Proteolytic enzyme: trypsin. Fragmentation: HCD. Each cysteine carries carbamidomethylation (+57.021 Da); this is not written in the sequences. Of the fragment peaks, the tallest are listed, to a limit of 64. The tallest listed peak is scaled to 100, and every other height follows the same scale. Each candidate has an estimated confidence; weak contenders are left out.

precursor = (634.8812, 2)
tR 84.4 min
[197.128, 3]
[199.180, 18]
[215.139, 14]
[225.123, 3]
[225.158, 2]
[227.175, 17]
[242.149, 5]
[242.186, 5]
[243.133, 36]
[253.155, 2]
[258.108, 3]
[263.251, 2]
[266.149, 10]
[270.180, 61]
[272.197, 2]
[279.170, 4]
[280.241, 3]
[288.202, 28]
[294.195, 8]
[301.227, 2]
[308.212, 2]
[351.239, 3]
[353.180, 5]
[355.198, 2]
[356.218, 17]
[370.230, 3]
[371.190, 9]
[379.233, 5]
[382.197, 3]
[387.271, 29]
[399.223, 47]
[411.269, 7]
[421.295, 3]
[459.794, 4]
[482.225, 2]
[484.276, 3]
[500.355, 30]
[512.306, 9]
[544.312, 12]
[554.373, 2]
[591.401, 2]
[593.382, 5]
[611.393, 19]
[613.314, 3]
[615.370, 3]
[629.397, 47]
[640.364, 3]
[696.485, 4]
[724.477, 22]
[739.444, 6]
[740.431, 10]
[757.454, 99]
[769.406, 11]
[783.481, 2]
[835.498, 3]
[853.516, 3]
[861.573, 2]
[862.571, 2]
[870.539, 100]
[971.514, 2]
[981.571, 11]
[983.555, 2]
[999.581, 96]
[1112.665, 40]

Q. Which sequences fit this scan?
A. [Carbamyl]-LLELQELVLR, probability 0.99

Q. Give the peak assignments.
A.
870.539,y7
757.454,y6
999.581,y8
270.180,b2
629.397,y5
399.223,b3
1112.665,y9
243.133,int LE
500.355,y4
387.271,y3
288.202,y2
356.218,int LEL
215.139,int LE-CO
769.406,b6
740.431,y6-NH3
512.306,b4
371.190,int ELQ
739.444,y6-H2O
353.180,int ELQ-H2O
379.233,y6^2
242.186,a2
242.149,int LQ
225.123,int LE-H2O
258.108,int QE
484.276,int LELQ
853.516,y7-NH3
370.230,y6-H2O^2
640.364,b5